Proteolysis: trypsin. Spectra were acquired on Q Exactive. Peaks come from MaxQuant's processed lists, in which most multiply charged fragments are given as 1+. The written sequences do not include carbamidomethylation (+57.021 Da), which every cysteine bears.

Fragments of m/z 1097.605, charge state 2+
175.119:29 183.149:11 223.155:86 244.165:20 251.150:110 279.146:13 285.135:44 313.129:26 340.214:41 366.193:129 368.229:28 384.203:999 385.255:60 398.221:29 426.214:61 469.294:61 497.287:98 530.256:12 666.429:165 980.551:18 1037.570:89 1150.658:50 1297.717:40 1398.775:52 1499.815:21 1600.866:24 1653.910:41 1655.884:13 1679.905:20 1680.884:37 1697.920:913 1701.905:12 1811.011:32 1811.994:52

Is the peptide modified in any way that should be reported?
None.

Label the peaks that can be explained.
384.203: b3
1697.920: y16
666.429: y6
366.193: b3-18
251.150: int. HL
497.287: b4
1037.570: y10
223.155: int. HL-28
469.294: a4
385.255: y3
1398.775: y13
1150.658: y11
285.135: int. FH
1297.717: y12
1680.884: y16-17
1811.011: y17
398.221: int. FHL
175.119: y1
368.229: y3-17
1600.866: y15
1499.815: y14
1679.905: y16-18
980.551: y9

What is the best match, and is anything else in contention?
VFHLPTTTFIGGQEPALPLR (confidence 0.99)

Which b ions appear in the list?
b3 and b4.

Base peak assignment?
Peak m/z 384.203 -> b3: the first 3 residues (VFH), charge 1+.

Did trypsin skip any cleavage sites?
No missed cleavages.

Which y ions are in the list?
y1, y3, y6, y9, y10, y11, y12, y13, y14, y15, y16 and y17.